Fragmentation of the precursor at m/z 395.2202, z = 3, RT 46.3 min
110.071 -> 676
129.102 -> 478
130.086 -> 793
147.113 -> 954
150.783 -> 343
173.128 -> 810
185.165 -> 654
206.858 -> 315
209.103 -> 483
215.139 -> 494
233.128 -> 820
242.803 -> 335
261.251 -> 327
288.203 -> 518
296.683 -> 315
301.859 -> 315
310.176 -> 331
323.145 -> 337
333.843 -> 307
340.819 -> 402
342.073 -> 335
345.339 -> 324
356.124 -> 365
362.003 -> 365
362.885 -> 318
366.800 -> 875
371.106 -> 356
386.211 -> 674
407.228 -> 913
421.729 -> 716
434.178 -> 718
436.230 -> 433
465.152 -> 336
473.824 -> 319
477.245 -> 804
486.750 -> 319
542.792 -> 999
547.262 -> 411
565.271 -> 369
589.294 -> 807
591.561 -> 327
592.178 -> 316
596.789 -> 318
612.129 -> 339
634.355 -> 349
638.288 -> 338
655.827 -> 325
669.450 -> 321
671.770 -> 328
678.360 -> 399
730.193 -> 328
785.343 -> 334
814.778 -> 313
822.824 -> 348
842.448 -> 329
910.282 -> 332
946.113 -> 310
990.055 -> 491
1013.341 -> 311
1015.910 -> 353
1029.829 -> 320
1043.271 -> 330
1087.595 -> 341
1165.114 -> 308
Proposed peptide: VLEAHNIPYK
Confidence: 99%
Molecular formula: C55H86N14O15
Calculated mass: 1182.6397 Da
Precursor error: -0.8 ppm
Matched intensity: 33%
Cleavages seen: 7 of 9
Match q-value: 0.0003
Observed mass: 1182.639 Da
Residues whose order the peaks leave open: L2-E3, N6-I7
Interpreted peaks:
- y1, 147.11
- y2, 310.18
- y3, 407.23
- y5, 634.36
- y6++, 386.21
- y7, 842.45
- y7++, 421.73
- y9++, 542.79
- y1-H2O, 129.10
- y1-NH3, 130.09
- y8-H2O++, 477.25
- a2, 185.17
- internal AHN, 323.15
- internal AHNI, 436.23
- Imm-H, 110.07

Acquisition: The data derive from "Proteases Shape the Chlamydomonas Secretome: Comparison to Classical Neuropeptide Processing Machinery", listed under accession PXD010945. Sample source (organism): Chlamydomonas reinhardtii. The sample: material: soluble secretome of mating gametes; extract: SDS-PAGE gel slice, tryptic digest. Proteins were digested with trypsin. MS instrument: Orbitrap Fusion.